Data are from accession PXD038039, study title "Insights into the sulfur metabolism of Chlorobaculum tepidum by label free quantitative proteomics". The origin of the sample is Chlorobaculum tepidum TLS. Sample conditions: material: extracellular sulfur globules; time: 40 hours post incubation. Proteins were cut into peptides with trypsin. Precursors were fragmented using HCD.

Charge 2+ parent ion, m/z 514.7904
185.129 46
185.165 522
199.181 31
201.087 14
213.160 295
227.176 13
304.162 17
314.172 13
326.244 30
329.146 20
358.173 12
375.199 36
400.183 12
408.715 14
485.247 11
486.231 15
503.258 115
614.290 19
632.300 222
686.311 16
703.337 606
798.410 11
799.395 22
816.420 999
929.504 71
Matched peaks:
IA internal	185.129
a2	185.165
II-CO internal	199.181
AE internal	201.087
b2	213.160
II internal	227.176
y2	304.162
IAE internal	314.172
b3	326.244
AEQ internal	329.146
y3-NH3	358.173
y3	375.199
AEQA internal	400.183
y7++	408.715
y4-H2O	485.247
y4-NH3	486.231
y4	503.258
y5-H2O	614.290
y5	632.300
y6-NH3	686.311
y6	703.337
y7-H2O	798.410
y7-NH3	799.395
y7	816.420
y8	929.504
Putative peptide: VIIAEQAER [99%]
Formula: C44H77N13O15; Calculated monoisotopic mass: 1027.5662 Da; Precursor error: +0.0 ppm; Bonds covered: 7 of 8; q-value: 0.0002; From protein: Small ribosomal subunit protein uS2 (rpsB, Q8KBK6); Protein positions: 79-87; Measured neutral mass: 1027.566 Da; Order not shown by the fragments: E8-R9